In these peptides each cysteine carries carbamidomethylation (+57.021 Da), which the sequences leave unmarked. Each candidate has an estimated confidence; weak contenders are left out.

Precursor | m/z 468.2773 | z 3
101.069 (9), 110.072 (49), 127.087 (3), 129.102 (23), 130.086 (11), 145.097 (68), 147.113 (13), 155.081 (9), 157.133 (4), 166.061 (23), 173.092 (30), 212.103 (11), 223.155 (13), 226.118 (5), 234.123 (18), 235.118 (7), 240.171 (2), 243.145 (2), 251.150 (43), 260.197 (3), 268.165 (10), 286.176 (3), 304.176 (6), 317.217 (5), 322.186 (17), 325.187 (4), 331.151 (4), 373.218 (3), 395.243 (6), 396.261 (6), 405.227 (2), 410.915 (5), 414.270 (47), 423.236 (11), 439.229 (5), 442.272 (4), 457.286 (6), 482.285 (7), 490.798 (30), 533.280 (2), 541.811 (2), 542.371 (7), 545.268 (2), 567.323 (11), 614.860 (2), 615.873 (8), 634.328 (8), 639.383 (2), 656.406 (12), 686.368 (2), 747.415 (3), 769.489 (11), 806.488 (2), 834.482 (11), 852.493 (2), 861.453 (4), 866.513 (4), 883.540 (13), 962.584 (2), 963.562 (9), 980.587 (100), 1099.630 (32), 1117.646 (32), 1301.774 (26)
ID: TAIHPNLNKPGIK, probability 0.99
PTMs: none
Mass error: +0.6 ppm
Intensity explained: 83%
Bonds covered: 12 of 12
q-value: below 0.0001
Species: Sordaria macrospora
Neutral mass: 1401.810 Da
Annotation:
ion	m/z
immonium H	110.072
y1-H2O	129.102
y1-NH3	130.086
a2	145.097
y1	147.113
b2-H2O	155.081
b2	173.092
PN internal	212.103
IH-CO internal	223.155
HP internal	235.118
NK internal	243.145
IH internal	251.150
y2	260.197
b3-H2O	268.165
b3	286.176
y3	317.217
AIH internal	322.186
PNL internal	325.187
y10^3	373.218
a4	395.243
y4-H2O	396.261
b4-H2O	405.227
y11^3	410.915
y4	414.270
b4	423.236
PNLN internal	439.229
y8^2	442.272
y9-NH3^2	482.285
y9^2	490.798
y5	542.371
PNLNK internal	567.323
y11^2	615.873
b6	634.328
y6-NH3	639.383
y6	656.406
b7	747.415
y7	769.489
b8	861.453
y8-NH3	866.513
y8	883.540
y9-NH3	963.562
y9	980.587
y10	1117.646
y12	1301.774

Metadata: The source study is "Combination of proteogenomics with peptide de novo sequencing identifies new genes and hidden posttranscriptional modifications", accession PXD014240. The sample was prepared from Sordaria macrospora. Experimental condition: strain: R19027 (wild type); genotype: wild type; genome: PRJNA391581; material: mycelium; time: 7 days; medium: BMM liquid medium; method: trypsin digestion, pH 8. Peptides were generated by digestion with trypsin.